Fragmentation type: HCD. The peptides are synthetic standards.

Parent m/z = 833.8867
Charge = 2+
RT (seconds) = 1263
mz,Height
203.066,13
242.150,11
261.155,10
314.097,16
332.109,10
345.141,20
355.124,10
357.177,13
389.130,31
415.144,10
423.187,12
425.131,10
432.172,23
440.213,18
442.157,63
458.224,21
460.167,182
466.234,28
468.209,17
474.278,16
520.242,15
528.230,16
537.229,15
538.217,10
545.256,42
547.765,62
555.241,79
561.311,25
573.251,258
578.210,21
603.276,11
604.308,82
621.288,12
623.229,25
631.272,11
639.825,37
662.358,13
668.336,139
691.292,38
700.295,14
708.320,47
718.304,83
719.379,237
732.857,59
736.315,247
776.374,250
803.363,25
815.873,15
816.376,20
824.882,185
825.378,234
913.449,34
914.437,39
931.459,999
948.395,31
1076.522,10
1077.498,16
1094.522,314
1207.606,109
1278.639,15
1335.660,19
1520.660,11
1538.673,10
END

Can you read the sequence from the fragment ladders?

Precursor at m/z 833.8867 and 2+, hence neutral mass 1665.759 Da.

y series, C-terminal end first, starting from the mass of water plus a proton (19.018):
y2 261.155: +242.137 = possibly E + L/I, or K + N (order not shown)
y4 474.278: +213.123 = possibly G + R, or N + V (order not shown)
y5 561.311: +87.033 = S
y6 662.358: +101.047 = T
y7 719.379: +57.021 = G
y9 931.459: +212.080 = possibly D + P (order not shown)
y10 1094.522: +163.063 = Y
y11 1207.606: +113.084 = L/I
y12 1278.639: +71.033 = A
y13 1335.660: +57.021 = G
Intact peptide (MH+) less the final y ion: 331.11 = a gap, not read here

Stepping through the b ions from the N-terminus, beginning from a proton (1.007):
b2 203.066: +202.059 = possibly A + M, or D + S (order not shown)
b3 332.109: +129.043 = E
b4 389.130: +57.021 = G
b5 460.167: +71.037 = A
b6 573.251: +113.084 = L/I
b7 736.315: +163.064 = Y
b9 948.395: +212.080 = possibly D + P (order not shown)
b 1520.660: +572.265 = a gap, not read here
MH+ minus water minus the last b ion: 128.10 = K

From b 1520.660, y 261.155 and the neutral mass: 114.04 = N

From these steps alone: <gap 202.059>EGALY<gap 212.080>GTS<gap 213.123>NK. L = Leu or Ile.

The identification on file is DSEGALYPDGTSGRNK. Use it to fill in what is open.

Gap 202.059 -> DS (202.059)
Gap 212.080 -> PD (212.080)
Gap 213.123 -> GR (213.123)
The whole peptide comes to 1665.759 Da, against 1665.759 measured.

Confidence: near certain, 99%
Fragment ions:
| m/z | ion |
|---|---|
| 203.07 | b2 |
| 242.15 | internal-GAL |
| 261.16 | y2 |
| 314.10 | b3-H2O |
| 332.11 | b3 |
| 345.14 | internal-SEGA |
| 389.13 | b4 |
| 432.17 | a5 |
| 442.16 | b5-H2O |
| 460.17 | b5 |
| 466.23 | y9^2 |
| 474.28 | y4 |
| 545.26 | a6 |
| 547.77 | y10^2 |
| 555.24 | b6-H2O |
| 561.31 | y5 |
| 573.25 | b6 |
| 604.31 | y11^2 |
| 639.83 | y12^2 |
| 662.36 | y6 |
| 668.34 | y13^2 |
| 708.32 | a7 |
| 718.30 | b7-H2O |
| 719.38 | y7 |
| 732.86 | y14^2 |
| 736.32 | b7 |
| 776.37 | y15^2 |
| 824.88 | p-H2O^2 |
| 825.38 | p-NH3^2 |
| 913.45 | y9-H2O |
| 914.44 | y9-NH3 |
| 931.46 | y9 |
| 948.40 | b9 |
| 1077.50 | y10-NH3 |
| 1094.52 | y10 |
| 1207.61 | y11 |
| 1278.64 | y12 |
| 1335.66 | y13 |
| 1520.66 | b15 |